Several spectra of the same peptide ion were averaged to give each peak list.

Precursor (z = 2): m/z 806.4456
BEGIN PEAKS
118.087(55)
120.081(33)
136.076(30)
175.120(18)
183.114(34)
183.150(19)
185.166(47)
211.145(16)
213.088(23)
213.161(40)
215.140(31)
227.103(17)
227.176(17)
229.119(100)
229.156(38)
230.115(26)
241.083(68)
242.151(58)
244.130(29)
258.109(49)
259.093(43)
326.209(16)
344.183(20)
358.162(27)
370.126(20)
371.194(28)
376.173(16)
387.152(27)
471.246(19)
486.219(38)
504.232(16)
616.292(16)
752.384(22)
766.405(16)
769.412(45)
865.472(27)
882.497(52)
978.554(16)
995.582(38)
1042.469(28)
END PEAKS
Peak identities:
- y1+, 118.087
- a2+, 185.166
- b2+, 213.161
- internal LL, 227.176
- y2-H2O+, 229.119
- internal QE-CO, 230.115
- internal EE-H2O, 241.083
- internal LQ, 242.151
- internal QE, 258.109
- internal EE, 259.093
- y3-H2O+, 358.162
- internal LQE, 371.194
- y3+, 376.173
- internal QEE, 387.152
- b4+, 471.246
- y4-H2O+, 486.219
- y4+, 504.232
- b7-NH3+, 752.384
- b7+, 769.412
- b8-NH3+, 865.472
- b8+, 882.497
- b9-NH3+, 978.554
- b9+, 995.582
Hits: {"VLEELNALLLQEEV": "99%"}
Chemical formula: C72H122N16O25
Backbone bonds with an ion: 8 of 13

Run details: Sample organism: Escherichia coli. The method of fragmentation was HCD.